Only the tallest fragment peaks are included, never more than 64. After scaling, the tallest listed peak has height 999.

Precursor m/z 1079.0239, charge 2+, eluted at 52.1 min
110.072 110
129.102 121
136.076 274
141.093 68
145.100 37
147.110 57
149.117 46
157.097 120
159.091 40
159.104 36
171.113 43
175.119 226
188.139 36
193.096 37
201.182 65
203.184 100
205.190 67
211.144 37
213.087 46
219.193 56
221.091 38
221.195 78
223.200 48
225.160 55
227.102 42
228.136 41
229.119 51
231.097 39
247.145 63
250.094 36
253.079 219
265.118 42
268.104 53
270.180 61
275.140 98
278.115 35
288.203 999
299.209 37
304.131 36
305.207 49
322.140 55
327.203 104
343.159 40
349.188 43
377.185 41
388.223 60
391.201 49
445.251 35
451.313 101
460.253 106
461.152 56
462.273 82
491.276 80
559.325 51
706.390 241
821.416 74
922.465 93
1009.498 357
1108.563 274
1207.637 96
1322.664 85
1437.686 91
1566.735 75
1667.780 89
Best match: GVLGYTEDDVVSTDFVGDIR
Confidence: 0.99
Mods: none
Formula: C94H145N23O35
Precursor error: +2.7 ppm
Precursor neutral mass: 2156.033 Da
Stretches of unproven order: G1-V2, G17-D18
Fragment annotation:
mz,ion
175.119,y1
288.203,y2
460.253,y4
559.325,y5
706.390,y6
821.416,y7
922.465,y8
1009.498,y9
1108.563,y10
1207.637,y11
1322.664,y12
1437.686,y13
1566.735,y14
1667.780,y15
157.097,b2
270.180,b3
327.203,b4
129.102,a2
299.209,a4
171.113,int. LG
193.096,int. GY-CO
213.087,int. TE-H2O
221.091,int. GY
229.119,int. DI
231.097,int. TE
247.145,int. FV
265.118,int. YT
304.131,int. GYT-H2O
322.140,int. GYT
461.152,int. TEDD
136.076,Y immonium

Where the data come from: organism=Penaeus vannamei. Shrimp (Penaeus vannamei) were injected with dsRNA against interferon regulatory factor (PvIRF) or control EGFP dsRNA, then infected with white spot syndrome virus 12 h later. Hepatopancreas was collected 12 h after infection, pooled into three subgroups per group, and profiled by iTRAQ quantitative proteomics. Sample conditions: material: hepatopancreas; treatment: white spot syndrome virus infection; time: 12 h post infection. The proteins had been digested by trypsin. Instrument: Q Exactive HF.